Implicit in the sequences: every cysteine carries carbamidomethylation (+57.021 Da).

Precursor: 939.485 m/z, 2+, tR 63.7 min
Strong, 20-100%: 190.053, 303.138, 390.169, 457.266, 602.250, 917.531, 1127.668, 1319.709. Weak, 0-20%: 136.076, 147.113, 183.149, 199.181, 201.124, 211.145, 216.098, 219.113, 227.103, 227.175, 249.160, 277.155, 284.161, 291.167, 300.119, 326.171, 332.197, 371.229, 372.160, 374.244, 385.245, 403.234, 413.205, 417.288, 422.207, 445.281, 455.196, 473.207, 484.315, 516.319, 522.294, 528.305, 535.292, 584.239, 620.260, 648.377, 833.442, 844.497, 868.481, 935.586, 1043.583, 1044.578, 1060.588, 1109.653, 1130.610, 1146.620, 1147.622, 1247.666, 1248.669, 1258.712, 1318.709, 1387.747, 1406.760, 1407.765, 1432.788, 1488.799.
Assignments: y(1)+ +K at 147.113, y(9)+ at 917.531, y(11)+ +PL at 1127.668, y(12)+ +M at 1258.712, y(13)+ +E at 1387.747, y(14)+ +T at 1488.799, b(1)+ +[Acetyl]-M[Oxidation] at 190.053, b(2)+ +L at 303.138, b(3)+ +S at 390.169, b(5)+ +TE at 620.260, y(11)-H2O+ at 1109.653, b(3)-CH4SO+ at 326.171, b(3)-H2O+ at 372.160, b(4)-H2O+ at 473.207, b(5)-H2O+ at 602.250, int(PL-CO) at 183.149, int(LS) at 201.124, int(PL) at 211.145
Proposed sequence: [Acetyl]-M[Oxidation]LSTEMPLPTTGSTLLK
Reliability: almost certain, 99%
Molecular formula: C81H140N18O28S2 | Intensity explained: 47% | Cleavages seen: 8 of 16 | Protein match: Diaminopimelate decarboxylase (lysA, Q55484) | Residues: 1-17 | Organism: Synechocystis sp. | Neutral mass: 1876.955 Da | Residues the ladder does not order: P7-L8, P9-L16
Probable second peptide in the scan: ILFALATSNTPVILMGSK (2+), giving b(2)+ at 227.175, y(3)+ at 291.167, b(3)+ at 374.244, y(4)+ at 422.207, b(4)+ at 445.281, y(5)+ at 535.292, y(6)+ at 648.377, y(8)+ at 844.497, y(11)+ at 1146.620, y(12)+ at 1247.666, y(13)+ at 1318.709

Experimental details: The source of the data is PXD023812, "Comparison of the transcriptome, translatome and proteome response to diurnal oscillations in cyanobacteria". Organism(s): Synechocystis sp. PCC 6803 substr. GT-I. Conditions of this sample: strain: PCC 6803 substrain GT-I; material: cells; medium: BG-11; setting: turbidostat photobioreactor, artificial day-night light regime, 7% CO2. Digest: trypsin. Mass spectrometer Q Exactive HF, fragmentation HCD.